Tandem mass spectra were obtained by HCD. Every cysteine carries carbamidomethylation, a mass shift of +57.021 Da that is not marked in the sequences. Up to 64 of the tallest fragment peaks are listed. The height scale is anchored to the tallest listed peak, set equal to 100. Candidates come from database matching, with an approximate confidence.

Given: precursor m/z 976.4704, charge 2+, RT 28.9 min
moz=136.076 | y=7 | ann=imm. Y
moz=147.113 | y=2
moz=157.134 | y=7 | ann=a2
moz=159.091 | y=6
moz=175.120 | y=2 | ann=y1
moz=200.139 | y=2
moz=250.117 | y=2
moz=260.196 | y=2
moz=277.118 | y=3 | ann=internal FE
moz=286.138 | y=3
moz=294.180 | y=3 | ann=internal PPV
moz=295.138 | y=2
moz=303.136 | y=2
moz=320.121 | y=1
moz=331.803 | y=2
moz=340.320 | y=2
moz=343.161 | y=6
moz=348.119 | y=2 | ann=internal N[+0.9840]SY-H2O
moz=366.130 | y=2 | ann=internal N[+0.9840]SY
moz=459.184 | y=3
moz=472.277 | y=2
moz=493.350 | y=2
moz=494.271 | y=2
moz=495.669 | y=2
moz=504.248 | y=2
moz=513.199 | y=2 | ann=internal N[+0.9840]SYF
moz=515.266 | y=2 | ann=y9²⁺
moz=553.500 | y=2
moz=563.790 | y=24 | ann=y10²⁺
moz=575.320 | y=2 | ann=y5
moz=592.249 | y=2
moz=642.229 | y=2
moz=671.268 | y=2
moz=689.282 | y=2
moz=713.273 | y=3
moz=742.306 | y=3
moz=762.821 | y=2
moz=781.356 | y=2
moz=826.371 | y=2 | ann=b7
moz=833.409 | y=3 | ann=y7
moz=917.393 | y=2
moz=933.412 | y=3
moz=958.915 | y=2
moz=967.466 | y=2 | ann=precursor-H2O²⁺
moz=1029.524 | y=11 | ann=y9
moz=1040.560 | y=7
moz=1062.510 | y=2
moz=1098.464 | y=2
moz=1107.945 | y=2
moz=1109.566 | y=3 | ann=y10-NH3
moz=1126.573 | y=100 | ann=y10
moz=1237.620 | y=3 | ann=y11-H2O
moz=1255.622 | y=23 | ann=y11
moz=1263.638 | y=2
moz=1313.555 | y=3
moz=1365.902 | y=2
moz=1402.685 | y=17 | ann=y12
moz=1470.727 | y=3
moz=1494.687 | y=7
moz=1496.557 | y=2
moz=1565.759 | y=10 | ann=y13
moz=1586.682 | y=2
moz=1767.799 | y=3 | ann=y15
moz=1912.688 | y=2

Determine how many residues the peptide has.
It contains 17 residues.

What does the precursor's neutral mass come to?
(m/z − 1.00728) × 2 = 1950.926 Da.

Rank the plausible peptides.
ALN[+0.9840]SYFEPPVEESALER
Certainty: 99%

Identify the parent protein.
Tyrosyl-DNA phosphodiesterase 2 (TDP2, O95551), residues 57 to 73.